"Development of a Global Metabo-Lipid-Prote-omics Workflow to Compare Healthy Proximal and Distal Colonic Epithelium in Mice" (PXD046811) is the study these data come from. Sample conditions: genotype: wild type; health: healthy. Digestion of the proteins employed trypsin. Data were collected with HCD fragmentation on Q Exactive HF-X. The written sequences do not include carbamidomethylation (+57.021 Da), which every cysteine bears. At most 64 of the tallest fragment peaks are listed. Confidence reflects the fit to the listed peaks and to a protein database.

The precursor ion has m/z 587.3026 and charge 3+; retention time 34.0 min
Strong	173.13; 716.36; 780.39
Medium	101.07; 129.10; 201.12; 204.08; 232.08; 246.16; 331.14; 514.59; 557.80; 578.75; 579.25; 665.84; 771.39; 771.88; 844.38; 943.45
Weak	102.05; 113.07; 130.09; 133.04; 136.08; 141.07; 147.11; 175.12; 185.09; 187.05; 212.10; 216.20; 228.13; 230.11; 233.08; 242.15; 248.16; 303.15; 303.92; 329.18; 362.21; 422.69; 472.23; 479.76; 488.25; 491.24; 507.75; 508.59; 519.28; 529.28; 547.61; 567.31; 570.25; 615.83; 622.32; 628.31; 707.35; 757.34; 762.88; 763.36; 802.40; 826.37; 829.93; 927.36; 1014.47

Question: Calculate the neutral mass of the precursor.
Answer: In daltons, 1758.886, from (m/z − 1.00728) × 3.

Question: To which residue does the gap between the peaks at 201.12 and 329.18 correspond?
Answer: The separation is 128.06, consistent with glutamine (Q) at residue mass 128.06.

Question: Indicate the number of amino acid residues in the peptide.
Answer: Residues: 17.

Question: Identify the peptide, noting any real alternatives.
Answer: TVQTSEGVRPTAASEAR (0.99)

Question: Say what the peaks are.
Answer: y15^2+ (780.39), a2 (173.13), y14^2+ (716.36), y15-NH3^2+ (771.88), y13^2+ (665.84), b2 (201.12), y11^2+ (557.80), immonium Q (101.07), y15-H2O^2+ (771.39), y2 (246.16), y12^2+ (622.32), b9^2+ (479.76), b3 (329.18), y1 (175.12), internal QT (230.11), immonium E (102.05), internal QT-H2O (212.10), y14-H2O^2+ (707.35), y16^2+ (829.93), internal VQ (228.13)

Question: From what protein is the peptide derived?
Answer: AFG1-like ATPase (Afg1l, Q3V384), residues 49 to 65 (not unique: other genes encoding it, 1).

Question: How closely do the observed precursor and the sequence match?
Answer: Since the calculated m/z is 587.3026, the error works out to 0.0 ppm.